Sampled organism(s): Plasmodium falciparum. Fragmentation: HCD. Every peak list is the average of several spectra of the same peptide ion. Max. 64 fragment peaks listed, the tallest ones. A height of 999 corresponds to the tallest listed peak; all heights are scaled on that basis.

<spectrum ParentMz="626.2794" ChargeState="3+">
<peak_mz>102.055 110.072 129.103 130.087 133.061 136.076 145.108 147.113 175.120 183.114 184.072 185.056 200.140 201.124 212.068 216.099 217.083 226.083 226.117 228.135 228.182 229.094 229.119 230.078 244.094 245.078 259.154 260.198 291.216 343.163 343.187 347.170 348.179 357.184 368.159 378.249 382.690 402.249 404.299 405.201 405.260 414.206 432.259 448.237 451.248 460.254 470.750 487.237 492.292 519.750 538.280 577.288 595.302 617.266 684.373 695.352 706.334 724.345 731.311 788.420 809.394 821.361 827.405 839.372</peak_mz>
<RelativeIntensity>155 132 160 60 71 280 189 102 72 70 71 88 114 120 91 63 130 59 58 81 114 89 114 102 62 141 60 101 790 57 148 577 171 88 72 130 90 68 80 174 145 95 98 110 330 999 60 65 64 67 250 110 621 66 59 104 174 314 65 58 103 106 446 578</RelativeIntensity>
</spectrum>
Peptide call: [iTRAQ4plex]-SDLPSS[Phospho]NIDEGSC[Carbamidomethyl]K[iTRAQ4plex] [75%]; [iTRAQ4plex]-SDLPS[Phospho]SNIDEGSC[Carbamidomethyl]K[iTRAQ4plex] [20%]
These differ only in where the modification sits.
Ions assigned (first sequence): y1 291.216, y2 451.248, y3 538.280, y4 595.302, y5 724.345, y6 839.372, b2 347.170, b3 460.254, y4-18 577.288, y5-18 706.334, y6-18 821.361, b7-98 827.405, a3 432.259, internal NI-28 200.140, internal DL-28 201.124, internal DE-28 217.083, internal NI 228.135, internal DL 229.119, internal DE 245.078, internal NID 343.163, E immonium 102.055, intact tag 145.108, b2+i 348.179